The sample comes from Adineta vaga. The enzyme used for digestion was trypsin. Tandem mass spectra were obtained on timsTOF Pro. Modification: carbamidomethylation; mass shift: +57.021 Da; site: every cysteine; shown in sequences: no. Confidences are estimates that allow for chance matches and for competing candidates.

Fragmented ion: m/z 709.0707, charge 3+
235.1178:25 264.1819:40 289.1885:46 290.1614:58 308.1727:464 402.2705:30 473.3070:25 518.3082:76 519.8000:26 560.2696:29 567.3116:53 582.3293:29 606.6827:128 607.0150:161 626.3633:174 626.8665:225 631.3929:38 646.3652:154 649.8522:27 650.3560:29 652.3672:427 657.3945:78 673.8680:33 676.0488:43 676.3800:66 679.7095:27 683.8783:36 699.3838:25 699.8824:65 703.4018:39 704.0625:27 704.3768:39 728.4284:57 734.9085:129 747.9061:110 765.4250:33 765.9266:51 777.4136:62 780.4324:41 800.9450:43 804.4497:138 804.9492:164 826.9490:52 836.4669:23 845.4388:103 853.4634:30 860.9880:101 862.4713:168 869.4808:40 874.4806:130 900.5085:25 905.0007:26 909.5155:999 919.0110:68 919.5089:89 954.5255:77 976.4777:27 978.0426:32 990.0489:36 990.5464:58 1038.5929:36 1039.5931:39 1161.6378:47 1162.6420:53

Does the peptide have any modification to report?
None.

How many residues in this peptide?
Peptide length = 21 residues.

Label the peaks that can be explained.
909.5155	y18^2
308.1727	b3
652.3672	y19^3
626.8665	y13^2 M+1
626.3633	y13^2
862.4713	b17^2
804.9492	y16^2 M+1
607.0150	y18^3 M+1
804.4497	y16^2
874.4806	b8
734.9085	b14^2
606.6827	y18^3
747.9061	y15^2
860.9880	y17^2
919.5089	b18^2 M+1
657.3945	y7
954.5255	b19^2
518.3082	b5
919.0110	b18^2
676.3800	y20^3 M+1
290.1614	b3-H2O
990.5464	b20^2 M+1
728.4284	y8
567.3116	internal PLLQD
826.9490	b16^2
289.1885	y3
676.0488	y20^3
703.4018	precursor-NH3^3
1039.5931	y11 M+1
631.3929	b6
990.0489	b20^2
1038.5929	y11
683.8783	y14^2
978.0426	y19^2
402.2705	y4
853.4634	b17-H2O^2
650.3560	b12^2 M+1
649.8522	b12^2
519.8000	y11^2
699.3838	b13^2
900.5085	y18-H2O^2
235.1178	internal HP
473.3070	y5

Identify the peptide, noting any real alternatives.
VAHPLLQDGRPNVAPSAIAAK (confidence 99%)